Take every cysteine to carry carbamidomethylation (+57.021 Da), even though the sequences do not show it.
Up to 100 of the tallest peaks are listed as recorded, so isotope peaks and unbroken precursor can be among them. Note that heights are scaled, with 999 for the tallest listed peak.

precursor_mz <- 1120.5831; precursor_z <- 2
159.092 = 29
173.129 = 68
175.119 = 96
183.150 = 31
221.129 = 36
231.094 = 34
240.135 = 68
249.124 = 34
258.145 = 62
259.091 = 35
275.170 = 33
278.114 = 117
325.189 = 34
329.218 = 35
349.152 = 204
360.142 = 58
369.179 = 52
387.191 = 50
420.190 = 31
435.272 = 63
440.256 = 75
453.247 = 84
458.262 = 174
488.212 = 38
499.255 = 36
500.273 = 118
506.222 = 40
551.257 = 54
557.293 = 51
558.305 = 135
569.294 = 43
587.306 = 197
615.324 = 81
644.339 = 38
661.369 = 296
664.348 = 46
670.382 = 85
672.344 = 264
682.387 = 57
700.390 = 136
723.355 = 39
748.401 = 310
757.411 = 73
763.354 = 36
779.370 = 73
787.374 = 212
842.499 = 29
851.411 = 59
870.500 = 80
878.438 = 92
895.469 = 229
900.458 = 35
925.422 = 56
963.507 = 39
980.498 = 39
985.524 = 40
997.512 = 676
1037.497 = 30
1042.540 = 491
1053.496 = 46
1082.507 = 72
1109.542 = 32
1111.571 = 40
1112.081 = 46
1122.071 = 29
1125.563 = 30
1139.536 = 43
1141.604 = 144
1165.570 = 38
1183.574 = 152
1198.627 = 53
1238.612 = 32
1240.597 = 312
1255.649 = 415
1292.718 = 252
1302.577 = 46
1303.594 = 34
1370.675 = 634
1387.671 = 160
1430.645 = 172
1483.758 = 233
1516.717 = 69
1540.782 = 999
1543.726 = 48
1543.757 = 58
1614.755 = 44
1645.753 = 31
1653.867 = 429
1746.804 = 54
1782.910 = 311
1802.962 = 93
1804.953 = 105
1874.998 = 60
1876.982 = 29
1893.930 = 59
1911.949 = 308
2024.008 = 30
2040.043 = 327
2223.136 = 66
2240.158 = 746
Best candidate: SIKEELGIDNVFFSPEFLR, 99%
Modifications: none
Chemical formula: C104H158N24O31
Error: -0.4 ppm
Explained intensity: 61%
Bonds covered: 15 of 18
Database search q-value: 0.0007
Residues whose order the peaks leave open: S1-I2, P15-E16, F17-L18
Fragment matches: a_2 173.129 | y_1 175.119 | internal-KE-H2O 240.135 | internal-KE 258.145 | internal-EE 259.091 | b_3 329.218 | internal-KEE-H2O 369.179 | internal-KEE 387.191 | y_3 435.272 | b_4-H2O 440.256 | b_4 458.262 | internal-IKEE 500.273 | b_5-H2O 569.294 | b_5 587.306 | y_5-NH3 644.339 | y_5 661.369 | b_12-H2O++ 664.348 | b_6 700.390 | y_6 748.401 | b_7 757.411 | a_8 842.499 | b_8 870.500 | y_7-NH3 878.438 | y_7 895.469 | b_9 985.524 | y_8 1042.540 | p-H2O++ 1111.571 | p-H2O++ isotope 1112.081 | y_9 1141.604 | b_11 1198.627 | y_10-NH3 1238.612 | y_10 1255.649 | y_11 1370.675 | y_12 1483.758 | y_13 1540.782 | y_14 1653.867 | y_15 1782.910 | y_16-H2O 1893.930 | y_16 1911.949 | y_17 2040.043 | p 2240.158

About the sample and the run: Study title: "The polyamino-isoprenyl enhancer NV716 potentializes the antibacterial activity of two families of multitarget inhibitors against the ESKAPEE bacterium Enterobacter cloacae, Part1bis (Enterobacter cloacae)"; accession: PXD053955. The specimen is from Enterobacter cloacae. Experimental condition: strain: ATCC 23355; material: cell lysate; extract: streptavidin enrichment of click-labelled proteins. The peptides result from digestion with trypsin. Data were collected on Q Exactive Plus. These are deconvoluted peaks, so an ion of higher charge, the precursor included, can appear at its 1+ m/z.